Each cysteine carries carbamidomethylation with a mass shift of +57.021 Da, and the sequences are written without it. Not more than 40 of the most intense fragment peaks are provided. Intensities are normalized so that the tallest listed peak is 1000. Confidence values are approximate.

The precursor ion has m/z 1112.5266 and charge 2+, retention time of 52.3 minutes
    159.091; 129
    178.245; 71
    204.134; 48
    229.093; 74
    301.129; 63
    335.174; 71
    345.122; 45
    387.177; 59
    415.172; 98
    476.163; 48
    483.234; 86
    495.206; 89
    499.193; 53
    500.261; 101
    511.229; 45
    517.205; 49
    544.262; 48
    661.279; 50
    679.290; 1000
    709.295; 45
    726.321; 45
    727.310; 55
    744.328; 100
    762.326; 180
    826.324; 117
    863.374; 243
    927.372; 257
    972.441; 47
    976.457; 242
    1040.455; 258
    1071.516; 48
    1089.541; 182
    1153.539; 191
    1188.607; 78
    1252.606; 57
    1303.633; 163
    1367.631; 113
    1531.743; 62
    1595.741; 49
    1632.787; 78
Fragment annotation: y2 +GK 204.134, y3 +M 335.174, y4 +C 495.206, y6 +PS 679.290, y7 +M[Oxidation] 826.324, y8 +T 927.372, y9 +I 1040.455, y10 +I 1153.539, y11 +V 1252.606, y12 +D 1367.631, y14 +DI 1595.741, b7 744.328, b9 +ID 972.441, b10 +V 1071.516, y6-H2O 661.279, y7-CH4SO 762.326, y8-CH4SO 863.374, y9-CH4SO 976.457, y10-CH4SO 1089.541, y11-CH4SO 1188.607, y12-CH4SO 1303.633, y14-CH4SO 1531.743, y15-CH4SO 1632.787, b5-NH3 511.229, b7-H2O 726.321, b7-NH3 727.310, int(NGG) 229.093, int(GGW) 301.129, int(PSC) 345.122, int(NGGW) 415.172, int(PSCM) 476.163, imm. W 159.091
Likeliest peptide: INGGWTDIDVIITM[Oxidation]PSCMGK (confidence 0.99)
Modifications: oxidation on M14
Monoisotopic mass: 2223.0374 Da
Precursor error: +0.6 ppm
Backbone bonds with an ion: 12 of 19
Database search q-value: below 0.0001
From protein: Large ribosomal subunit protein uL1 (rplA, A0A0H5B650)
Position in protein: 104-123
Species: Prevotella intermedia

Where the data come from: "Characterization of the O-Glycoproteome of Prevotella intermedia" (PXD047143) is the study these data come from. The sample material stems from Prevotella intermedia ATCC 25611 = DSM 20706. Experimental condition: strain: ATCC 25611. Proteolysis was carried out with trypsin. The measurements were made on Orbitrap Fusion Lumos.